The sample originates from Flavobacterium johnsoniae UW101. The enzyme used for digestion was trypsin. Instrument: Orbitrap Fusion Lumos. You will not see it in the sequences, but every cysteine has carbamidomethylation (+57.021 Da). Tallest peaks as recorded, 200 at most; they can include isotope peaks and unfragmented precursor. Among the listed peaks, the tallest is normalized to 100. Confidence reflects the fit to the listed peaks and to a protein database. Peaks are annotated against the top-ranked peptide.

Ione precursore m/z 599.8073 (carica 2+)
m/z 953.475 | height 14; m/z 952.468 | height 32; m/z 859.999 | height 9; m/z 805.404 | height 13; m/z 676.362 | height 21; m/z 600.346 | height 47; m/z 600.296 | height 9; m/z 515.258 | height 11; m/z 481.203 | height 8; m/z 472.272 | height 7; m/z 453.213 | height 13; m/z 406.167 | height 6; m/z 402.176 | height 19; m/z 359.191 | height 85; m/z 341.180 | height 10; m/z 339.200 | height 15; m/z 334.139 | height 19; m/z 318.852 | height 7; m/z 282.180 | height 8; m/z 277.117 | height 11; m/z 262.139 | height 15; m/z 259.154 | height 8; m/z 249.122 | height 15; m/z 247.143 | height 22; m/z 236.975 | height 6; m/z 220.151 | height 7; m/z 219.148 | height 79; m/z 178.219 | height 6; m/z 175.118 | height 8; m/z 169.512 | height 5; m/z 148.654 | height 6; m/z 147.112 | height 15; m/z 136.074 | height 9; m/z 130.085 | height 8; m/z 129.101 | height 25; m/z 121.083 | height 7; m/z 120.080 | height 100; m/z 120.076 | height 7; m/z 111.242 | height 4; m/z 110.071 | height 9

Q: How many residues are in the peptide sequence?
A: Residues: 10.

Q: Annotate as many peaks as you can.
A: 147.112 = y1 +K; 262.139 = y2 +D; 359.191 = y3 +P; 472.272 = y4 +L; 676.362 = y6 +GF; 805.404 = y7 +E; 952.468 = y8 +F; 247.143 = b2 +FV; 129.101 = y1-H2O; 130.085 = y1-NH3; 341.180 = y3-H2O; 219.148 = a2; 249.122 = internal FE-CO; 277.117 = internal FE; 334.139 = internal FEG; 481.203 = internal FEGF; 120.080 = Imm-F; 121.083 = Imm-F isotope; 220.151 = a2 isotope; 953.475 = y8 isotope

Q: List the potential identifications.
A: FVFEGFLPDK - 0.99

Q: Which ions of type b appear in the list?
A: b2.

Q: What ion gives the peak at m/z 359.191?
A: mz=359.191; ion=y3; description=the last 3 residues (PDK), charge 1+

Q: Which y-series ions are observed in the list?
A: y1, y2, y3, y4, y6, y7 and y8.